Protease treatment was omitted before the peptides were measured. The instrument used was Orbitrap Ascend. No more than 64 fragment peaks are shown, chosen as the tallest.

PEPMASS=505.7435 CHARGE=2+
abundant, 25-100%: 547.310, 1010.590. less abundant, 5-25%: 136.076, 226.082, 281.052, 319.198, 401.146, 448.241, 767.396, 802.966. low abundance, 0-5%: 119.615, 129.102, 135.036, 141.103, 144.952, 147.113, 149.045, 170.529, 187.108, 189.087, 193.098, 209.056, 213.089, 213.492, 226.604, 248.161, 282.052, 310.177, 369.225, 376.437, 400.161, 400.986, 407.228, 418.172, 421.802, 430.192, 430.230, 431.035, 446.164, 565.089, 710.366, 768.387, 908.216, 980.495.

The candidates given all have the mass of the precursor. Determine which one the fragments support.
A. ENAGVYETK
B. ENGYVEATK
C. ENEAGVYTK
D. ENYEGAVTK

Answer: B (ENGYVEATK). b and y ion matches: 3 for A, 7 for B, 3 for C and 3 for D.

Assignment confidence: high, 99%
Peak labels: y1-H2O 129.10 | Y immonium 136.08 | y1 147.11 | b2-H2O 226.08 | y2 248.16 | y3 319.20 | y4-H2O 430.23 | b4-H2O 446.16 | y4 448.24 | y5 547.31 | y6 710.37 | y7 767.40